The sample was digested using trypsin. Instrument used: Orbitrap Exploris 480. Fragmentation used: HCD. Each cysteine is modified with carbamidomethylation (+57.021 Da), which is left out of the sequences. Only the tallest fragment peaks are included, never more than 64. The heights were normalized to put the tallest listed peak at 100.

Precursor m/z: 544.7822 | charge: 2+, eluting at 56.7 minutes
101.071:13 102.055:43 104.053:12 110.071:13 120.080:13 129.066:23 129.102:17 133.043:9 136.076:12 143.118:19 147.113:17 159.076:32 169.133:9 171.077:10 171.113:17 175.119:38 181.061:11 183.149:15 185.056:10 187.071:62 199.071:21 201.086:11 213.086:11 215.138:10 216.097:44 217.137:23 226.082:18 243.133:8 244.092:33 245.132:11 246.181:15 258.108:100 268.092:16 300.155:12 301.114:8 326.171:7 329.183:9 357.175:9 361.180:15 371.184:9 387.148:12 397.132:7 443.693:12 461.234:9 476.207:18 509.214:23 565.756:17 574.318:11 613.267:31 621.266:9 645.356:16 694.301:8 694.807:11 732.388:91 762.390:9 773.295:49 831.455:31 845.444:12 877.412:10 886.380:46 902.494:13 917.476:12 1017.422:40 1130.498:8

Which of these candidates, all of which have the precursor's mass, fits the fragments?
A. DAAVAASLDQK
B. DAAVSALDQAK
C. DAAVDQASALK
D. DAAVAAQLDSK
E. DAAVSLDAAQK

The answer is DAAVSALDQAK, option B.

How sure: secure
Explained peaks: 101.07 [Imm-Q]; 129.10 [y(1)-H2O]; 147.11 [y(1)]; 159.08 [a(2)]; 187.07 [b(2)]; 258.11 [b(3)]; 300.16 [int(ALD)]; 329.18 [y(3)-NH3]; 357.18 [b(4)]; 461.23 [y(4)]; 574.32 [y(5)]; 645.36 [y(6)]; 732.39 [y(7)]; 831.46 [y(8)]; 902.49 [y(9)]
Probably mixed in: NEGAEIMLCHDADR, 3+, precursor 544.24. Ions: 175.12 [y(1)]; 244.09 [b(2)]; 301.11 [b(3)]; 361.18 [y(3)]; 476.21 [y(4)]; 613.27 [y(5)]; 773.30 [y(6)]; 886.38 [y(7)]; 1017.42 [y(8)]